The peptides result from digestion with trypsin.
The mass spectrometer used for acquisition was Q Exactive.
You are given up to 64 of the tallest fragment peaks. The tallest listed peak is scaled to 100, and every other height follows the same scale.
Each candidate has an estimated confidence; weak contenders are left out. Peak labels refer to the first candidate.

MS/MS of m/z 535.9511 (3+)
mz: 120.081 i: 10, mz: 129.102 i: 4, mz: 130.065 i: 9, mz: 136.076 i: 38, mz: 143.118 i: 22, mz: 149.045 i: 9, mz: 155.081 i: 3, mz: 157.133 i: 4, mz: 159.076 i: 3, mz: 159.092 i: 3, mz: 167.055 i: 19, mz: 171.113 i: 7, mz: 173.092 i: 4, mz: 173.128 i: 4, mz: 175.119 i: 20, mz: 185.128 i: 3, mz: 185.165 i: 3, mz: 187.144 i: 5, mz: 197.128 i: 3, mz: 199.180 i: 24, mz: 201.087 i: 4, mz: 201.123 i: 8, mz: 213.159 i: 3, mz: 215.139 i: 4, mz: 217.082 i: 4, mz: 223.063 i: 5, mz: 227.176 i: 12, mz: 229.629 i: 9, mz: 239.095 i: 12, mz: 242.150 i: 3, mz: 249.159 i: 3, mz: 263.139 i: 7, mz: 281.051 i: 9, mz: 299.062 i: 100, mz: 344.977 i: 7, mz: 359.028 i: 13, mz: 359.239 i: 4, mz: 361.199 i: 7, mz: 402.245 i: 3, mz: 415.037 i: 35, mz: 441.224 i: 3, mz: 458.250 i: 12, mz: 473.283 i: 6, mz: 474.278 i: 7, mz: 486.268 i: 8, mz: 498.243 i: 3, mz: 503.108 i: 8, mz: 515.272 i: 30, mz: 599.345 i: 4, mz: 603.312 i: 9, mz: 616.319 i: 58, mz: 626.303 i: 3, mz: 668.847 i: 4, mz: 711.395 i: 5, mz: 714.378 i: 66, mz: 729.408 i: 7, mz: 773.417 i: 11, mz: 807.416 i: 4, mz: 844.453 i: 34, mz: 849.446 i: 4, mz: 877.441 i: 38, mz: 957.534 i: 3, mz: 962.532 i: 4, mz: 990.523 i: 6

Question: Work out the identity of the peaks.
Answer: {"y1": 175.119, "y2": 361.199, "y3": 458.250, "y3++": 229.629, "y4": 515.272, "y5": 616.319, "y6": 729.408, "b4": 486.268, "b5": 599.345, "b6": 714.378, "b7": 877.441, "b8": 990.523, "y3-NH3": 441.224, "y4-NH3": 498.243, "y6-H2O": 711.395, "a7": 849.446, "a8": 962.532, "int. GP": 155.081, "int. TG": 159.076, "int. LT-CO": 187.144, "int. LT-H2O": 197.128, "int. LT": 215.139, "int. SE": 217.082, "Y immonium": 136.076, "W immonium": 159.092}

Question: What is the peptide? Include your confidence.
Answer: LRSELDYLTGPWR
Confidence: 99%

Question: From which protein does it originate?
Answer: Transcription elongation factor GreA (greA, Q0RCI8), residues 18 to 30.

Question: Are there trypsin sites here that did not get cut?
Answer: The number of missed sites is 1: after R2.